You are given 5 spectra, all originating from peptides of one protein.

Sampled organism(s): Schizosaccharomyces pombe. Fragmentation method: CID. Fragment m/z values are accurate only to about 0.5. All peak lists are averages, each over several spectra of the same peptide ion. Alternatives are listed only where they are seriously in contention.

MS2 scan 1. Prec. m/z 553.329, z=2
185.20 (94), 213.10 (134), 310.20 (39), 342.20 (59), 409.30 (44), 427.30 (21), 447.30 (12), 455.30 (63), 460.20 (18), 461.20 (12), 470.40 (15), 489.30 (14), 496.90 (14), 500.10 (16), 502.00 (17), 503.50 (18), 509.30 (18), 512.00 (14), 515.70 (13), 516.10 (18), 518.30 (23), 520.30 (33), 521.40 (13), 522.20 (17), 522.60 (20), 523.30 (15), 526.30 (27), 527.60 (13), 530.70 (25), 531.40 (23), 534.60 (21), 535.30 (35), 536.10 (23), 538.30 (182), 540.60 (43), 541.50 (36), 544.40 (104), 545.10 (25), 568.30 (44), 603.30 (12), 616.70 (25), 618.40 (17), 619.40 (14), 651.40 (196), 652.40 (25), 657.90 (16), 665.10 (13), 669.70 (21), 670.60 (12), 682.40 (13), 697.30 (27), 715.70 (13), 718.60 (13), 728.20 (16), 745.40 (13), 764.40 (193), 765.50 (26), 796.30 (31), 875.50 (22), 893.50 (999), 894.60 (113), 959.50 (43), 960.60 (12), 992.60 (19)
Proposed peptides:
- LVEILEVYK - 99%
Explained peaks:
185.20 94 a(2)
213.10 134 b(2)
310.20 39 y(2)
342.20 59 b(3)
409.30 44 y(3)
427.30 21 a(4)
447.30 12 n/a
455.30 63 b(4)
460.20 18 n/a
461.20 12 n/a
470.40 15 n/a
489.30 14 n/a
496.90 14 n/a
500.10 16 n/a
502.00 17 n/a
503.50 18 n/a
509.30 18 n/a
512.00 14 n/a
515.70 13 n/a
516.10 18 n/a
518.30 23 n/a
520.30 33 y(4)-H2O
521.40 13 y(4)-H2O 13C
522.20 17 n/a
522.60 20 n/a
523.30 15 n/a
526.30 27 n/a
527.60 13 n/a
530.70 25 n/a
531.40 23 n/a
534.60 21 n/a
535.30 35 n/a
536.10 23 n/a
538.30 182 y(4)
540.60 43 n/a
541.50 36 n/a
544.40 104 parent-H2O 2+
545.10 25 n/a
568.30 44 b(5)
603.30 12 n/a
616.70 25 n/a
618.40 17 n/a
619.40 14 n/a
651.40 196 y(5)
652.40 25 y(5) 13C
657.90 16 n/a
665.10 13 n/a
669.70 21 n/a
670.60 12 n/a
682.40 13 n/a
697.30 27 b(6)
715.70 13 n/a
718.60 13 n/a
728.20 16 n/a
745.40 13 n/a
764.40 193 y(6)
765.50 26 y(6) 13C
796.30 31 n/a
875.50 22 y(7)-H2O
893.50 999 y(7)
894.60 113 y(7) 13C
959.50 43 b(8)
960.60 12 b(8) 13C
992.60 19 n/a

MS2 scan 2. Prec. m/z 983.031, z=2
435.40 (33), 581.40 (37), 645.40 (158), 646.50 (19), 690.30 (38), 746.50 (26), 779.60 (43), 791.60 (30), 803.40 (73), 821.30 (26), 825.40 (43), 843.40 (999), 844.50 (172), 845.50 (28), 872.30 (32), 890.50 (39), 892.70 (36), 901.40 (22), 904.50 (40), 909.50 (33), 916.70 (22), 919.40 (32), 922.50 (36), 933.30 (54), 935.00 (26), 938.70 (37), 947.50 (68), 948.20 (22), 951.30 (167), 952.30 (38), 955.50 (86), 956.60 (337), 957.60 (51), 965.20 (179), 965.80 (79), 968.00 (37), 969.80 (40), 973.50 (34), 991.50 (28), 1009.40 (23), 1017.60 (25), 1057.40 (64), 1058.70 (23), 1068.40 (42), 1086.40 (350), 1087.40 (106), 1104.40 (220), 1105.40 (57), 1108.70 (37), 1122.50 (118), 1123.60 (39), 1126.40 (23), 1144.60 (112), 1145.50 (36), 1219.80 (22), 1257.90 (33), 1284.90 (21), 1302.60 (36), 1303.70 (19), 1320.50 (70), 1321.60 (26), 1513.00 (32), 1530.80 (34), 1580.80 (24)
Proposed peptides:
- SIALC[Carbamidomethyl]YLSTLPTPLLM[Oxidation]R - 99%
Explained peaks:
435.40 33 n/a
581.40 37 n/a
645.40 158 y(5)
646.50 19 y(5) 13C
690.30 38 b(6)-H2O
746.50 26 y(6)
779.60 43 n/a
791.60 30 n/a
803.40 73 b(7)-H2O
821.30 26 b(7)
825.40 43 y(7)-H2O
843.40 999 y(7)
844.50 172 y(7) 13C
845.50 28 n/a
872.30 32 n/a
890.50 39 b(8)-H2O
892.70 36 n/a
901.40 22 n/a
904.50 40 n/a
909.50 33 n/a
916.70 22 n/a
919.40 32 n/a
922.50 36 n/a
933.30 54 n/a
935.00 26 n/a
938.70 37 n/a
947.50 68 n/a
948.20 22 n/a
951.30 167 n/a
952.30 38 n/a
955.50 86 n/a
956.60 337 y(8)
957.60 51 y(8) 13C
965.20 179 n/a
965.80 79 n/a
968.00 37 n/a
969.80 40 n/a
973.50 34 n/a
991.50 28 b(9)-H2O
1009.40 23 b(9)
1017.60 25 n/a
1057.40 64 y(9)
1058.70 23 n/a
1068.40 42 n/a
1086.40 350 n/a
1087.40 106 n/a
1104.40 220 b(10)-H2O
1105.40 57 b(10)-H2O 13C
1108.70 37 n/a
1122.50 118 b(10)
1123.60 39 b(10) 13C
1126.40 23 n/a
1144.60 112 y(10)
1145.50 36 y(10) 13C
1219.80 22 n/a
1257.90 33 n/a
1284.90 21 n/a
1302.60 36 b(12)-H2O
1303.70 19 b(12)-H2O 13C
1320.50 70 b(12)
1321.60 26 b(12) 13C
1513.00 32 n/a
1530.80 34 b(14)
1580.80 24 y(13)

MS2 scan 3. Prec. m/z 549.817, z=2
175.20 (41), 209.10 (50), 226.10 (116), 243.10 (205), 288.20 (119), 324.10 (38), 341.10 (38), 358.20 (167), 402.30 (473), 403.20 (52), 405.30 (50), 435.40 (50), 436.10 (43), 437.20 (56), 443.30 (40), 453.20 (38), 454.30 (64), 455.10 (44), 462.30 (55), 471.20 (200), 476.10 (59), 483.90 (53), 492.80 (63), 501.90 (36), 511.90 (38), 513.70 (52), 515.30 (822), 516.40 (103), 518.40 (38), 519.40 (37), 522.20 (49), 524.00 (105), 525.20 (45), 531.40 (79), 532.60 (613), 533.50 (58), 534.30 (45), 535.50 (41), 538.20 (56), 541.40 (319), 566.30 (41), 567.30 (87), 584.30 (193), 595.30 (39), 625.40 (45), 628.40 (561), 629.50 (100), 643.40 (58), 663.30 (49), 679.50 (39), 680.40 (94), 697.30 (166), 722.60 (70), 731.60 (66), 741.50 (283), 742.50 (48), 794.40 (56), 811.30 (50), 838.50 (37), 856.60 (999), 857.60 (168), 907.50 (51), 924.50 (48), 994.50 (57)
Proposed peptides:
- NQDLLLNLR - 99%
Explained peaks:
175.20 41 y(1)
209.10 50 n/a
226.10 116 b(2)-NH3
243.10 205 b(2)
288.20 119 y(2)
324.10 38 n/a
341.10 38 b(3)-NH3
358.20 167 b(3)
402.30 473 y(3)
403.20 52 y(3) 13C
405.30 50 n/a
435.40 50 n/a
436.10 43 n/a
437.20 56 n/a
443.30 40 n/a
453.20 38 b(4)-H2O
454.30 64 n/a
455.10 44 n/a
462.30 55 n/a
471.20 200 b(4)
476.10 59 n/a
483.90 53 n/a
492.80 63 y(8) 2+
501.90 36 n/a
511.90 38 n/a
513.70 52 n/a
515.30 822 y(4)
516.40 103 y(4) 13C
518.40 38 n/a
519.40 37 n/a
522.20 49 n/a
524.00 105 n/a
525.20 45 n/a
531.40 79 n/a
532.60 613 n/a
533.50 58 n/a
534.30 45 n/a
535.50 41 n/a
538.20 56 n/a
541.40 319 n/a
566.30 41 b(5)-H2O
567.30 87 b(5)-NH3
584.30 193 b(5)
595.30 39 n/a
625.40 45 n/a
628.40 561 y(5)
629.50 100 y(5) 13C
643.40 58 n/a
663.30 49 n/a
679.50 39 n/a
680.40 94 b(6)-NH3
697.30 166 b(6)
722.60 70 n/a
731.60 66 n/a
741.50 283 y(6)
742.50 48 y(6) 13C
794.40 56 b(7)-NH3
811.30 50 n/a
838.50 37 y(7)-H2O
856.60 999 y(7)
857.60 168 y(7) 13C
907.50 51 b(8)-NH3
924.50 48 b(8)
994.50 57 n/a

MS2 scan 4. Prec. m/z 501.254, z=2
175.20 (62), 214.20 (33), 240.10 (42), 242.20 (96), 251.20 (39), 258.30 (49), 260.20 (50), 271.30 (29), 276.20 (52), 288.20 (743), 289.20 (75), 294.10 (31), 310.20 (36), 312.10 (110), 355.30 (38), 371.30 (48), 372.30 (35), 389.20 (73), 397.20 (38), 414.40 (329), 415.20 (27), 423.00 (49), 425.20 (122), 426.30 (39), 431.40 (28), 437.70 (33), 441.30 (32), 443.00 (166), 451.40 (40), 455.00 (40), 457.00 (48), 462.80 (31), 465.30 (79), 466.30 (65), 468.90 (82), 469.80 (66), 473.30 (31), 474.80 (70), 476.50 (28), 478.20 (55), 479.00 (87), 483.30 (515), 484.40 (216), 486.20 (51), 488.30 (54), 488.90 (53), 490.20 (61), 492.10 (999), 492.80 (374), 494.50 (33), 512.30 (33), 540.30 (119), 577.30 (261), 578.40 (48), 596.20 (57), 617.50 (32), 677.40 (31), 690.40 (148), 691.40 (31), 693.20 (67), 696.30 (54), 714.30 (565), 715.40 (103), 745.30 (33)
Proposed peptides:
- SSHISSDLR - 99%
Explained peaks:
175.20 62 n/a
214.20 33 n/a
240.10 42 n/a
242.20 96 n/a
251.20 39 n/a
258.30 49 n/a
260.20 50 n/a
271.30 29 n/a
276.20 52 n/a
288.20 743 y(2)
289.20 75 n/a
294.10 31 b(3)-H2O
310.20 36 n/a
312.10 110 b(3)
355.30 38 n/a
371.30 48 n/a
372.30 35 n/a
389.20 73 n/a
397.20 38 n/a
414.40 329 y(7) 2+ or b(8) 2+
415.20 27 n/a
423.00 49 n/a
425.20 122 b(4)
426.30 39 b(4) 13C
431.40 28 n/a
437.70 33 n/a
441.30 32 n/a
443.00 166 n/a
451.40 40 n/a
455.00 40 n/a
457.00 48 n/a
462.80 31 n/a
465.30 79 n/a
466.30 65 n/a
468.90 82 n/a
469.80 66 n/a
473.30 31 n/a
474.80 70 n/a
476.50 28 n/a
478.20 55 n/a
479.00 87 n/a
483.30 515 n/a
484.40 216 n/a
486.20 51 n/a
488.30 54 n/a
488.90 53 n/a
490.20 61 y(4)
492.10 999 parent-H2O 2+
492.80 374 n/a
494.50 33 n/a
512.30 33 b(5)
540.30 119 n/a
577.30 261 y(5)
578.40 48 y(5) 13C
596.20 57 n/a
617.50 32 n/a
677.40 31 n/a
690.40 148 y(6)
691.40 31 y(6) 13C
693.20 67 n/a
696.30 54 b(7)-H2O
714.30 565 b(7)
715.40 103 b(7) 13C
745.30 33 n/a

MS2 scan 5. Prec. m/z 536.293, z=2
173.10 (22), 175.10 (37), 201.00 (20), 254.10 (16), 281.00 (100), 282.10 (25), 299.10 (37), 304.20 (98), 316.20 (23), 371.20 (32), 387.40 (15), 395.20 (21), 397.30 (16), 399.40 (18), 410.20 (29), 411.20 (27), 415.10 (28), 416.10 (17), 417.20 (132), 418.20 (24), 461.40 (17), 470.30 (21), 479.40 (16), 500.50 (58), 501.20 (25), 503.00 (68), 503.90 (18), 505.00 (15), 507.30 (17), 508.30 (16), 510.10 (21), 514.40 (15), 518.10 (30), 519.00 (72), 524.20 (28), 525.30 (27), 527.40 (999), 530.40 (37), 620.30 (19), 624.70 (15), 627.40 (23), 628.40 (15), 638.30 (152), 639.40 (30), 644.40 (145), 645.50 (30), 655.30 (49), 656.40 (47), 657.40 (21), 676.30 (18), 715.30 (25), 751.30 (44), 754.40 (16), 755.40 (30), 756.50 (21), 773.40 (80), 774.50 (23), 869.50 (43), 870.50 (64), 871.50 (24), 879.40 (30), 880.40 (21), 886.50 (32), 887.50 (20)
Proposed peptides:
- QGIENLLER - 99%
Explained peaks:
173.10 22 n/a
175.10 37 y(1)
201.00 20 n/a
254.10 16 n/a
281.00 100 b(3)-H2O
282.10 25 n/a
299.10 37 b(3)
304.20 98 y(2)
316.20 23 n/a
371.20 32 n/a
387.40 15 n/a
395.20 21 n/a
397.30 16 n/a
399.40 18 n/a
410.20 29 b(4)-H2O
411.20 27 n/a
415.10 28 n/a
416.10 17 n/a
417.20 132 y(3)
418.20 24 y(3) 13C
461.40 17 n/a
470.30 21 n/a
479.40 16 n/a
500.50 58 n/a
501.20 25 n/a
503.00 68 n/a
503.90 18 n/a
505.00 15 n/a
507.30 17 n/a
508.30 16 n/a
510.10 21 n/a
514.40 15 n/a
518.10 30 n/a
519.00 72 n/a
524.20 28 b(5)-H2O
525.30 27 n/a
527.40 999 parent-H2O 2+
530.40 37 y(4)
620.30 19 n/a
624.70 15 n/a
627.40 23 n/a
628.40 15 n/a
638.30 152 b(6)-NH3
639.40 30 b(6)-NH3 13C
644.40 145 y(5)
645.50 30 y(5) 13C
655.30 49 b(6)
656.40 47 n/a
657.40 21 n/a
676.30 18 n/a
715.30 25 n/a
751.30 44 b(7)-NH3
754.40 16 n/a
755.40 30 y(6)-H2O
756.50 21 n/a
773.40 80 y(6)
774.50 23 y(6) 13C
869.50 43 n/a
870.50 64 n/a
871.50 24 n/a
879.40 30 b(8)-H2O
880.40 21 n/a
886.50 32 y(7)
887.50 20 y(7) 13C

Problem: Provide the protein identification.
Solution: Protein transport protein sec24 (sec24, Q9UUI5).

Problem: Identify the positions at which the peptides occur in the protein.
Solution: NQDLLLNLR (408-416), QGIENLLER (420-428), LVEILEVYK (697-705), SSHISSDLR (744-752), SIALCYLSTLPTPLLMR (753-769).

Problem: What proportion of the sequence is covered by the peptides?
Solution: 6%, that is 53 of 926 residues.